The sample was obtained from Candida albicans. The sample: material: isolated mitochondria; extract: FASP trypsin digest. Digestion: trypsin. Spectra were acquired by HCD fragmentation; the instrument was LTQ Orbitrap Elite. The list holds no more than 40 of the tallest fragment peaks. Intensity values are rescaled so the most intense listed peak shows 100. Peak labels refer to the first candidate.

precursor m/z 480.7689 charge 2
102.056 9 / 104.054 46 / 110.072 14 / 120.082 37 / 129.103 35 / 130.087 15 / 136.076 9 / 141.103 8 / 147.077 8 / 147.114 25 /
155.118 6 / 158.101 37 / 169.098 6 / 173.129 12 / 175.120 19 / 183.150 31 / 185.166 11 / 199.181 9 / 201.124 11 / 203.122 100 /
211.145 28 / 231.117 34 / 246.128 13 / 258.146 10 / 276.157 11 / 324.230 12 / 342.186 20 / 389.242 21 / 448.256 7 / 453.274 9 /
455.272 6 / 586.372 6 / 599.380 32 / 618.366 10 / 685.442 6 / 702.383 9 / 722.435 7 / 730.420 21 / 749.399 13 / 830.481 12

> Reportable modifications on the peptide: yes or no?
No, there is none to report.

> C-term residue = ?
Lysine [K].

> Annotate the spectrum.
mz,ion
147.11,y(1) +K
276.16,y(2) +E
389.24,y(3) +I
599.38,y(5) +PI
730.42,y(6) +M
231.12,b(2) +MV
129.10,y(1)-H2O
130.09,y(1)-NH3
258.15,y(2)-H2O
203.12,a(2)
183.15,int(PI-CO)
211.15,int(PI)
324.23,int(PII)
342.19,int(MPI)
453.27,int(PIIE)
455.27,int(MPII)
102.06,imm. E
104.05,imm. M

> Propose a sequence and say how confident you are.
MVMPIIEK
Probability correct: 0.99

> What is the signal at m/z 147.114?
The identity of the m/z 147.114 peak is y(1): the last residue (K), charge 1+.

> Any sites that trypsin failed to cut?
None.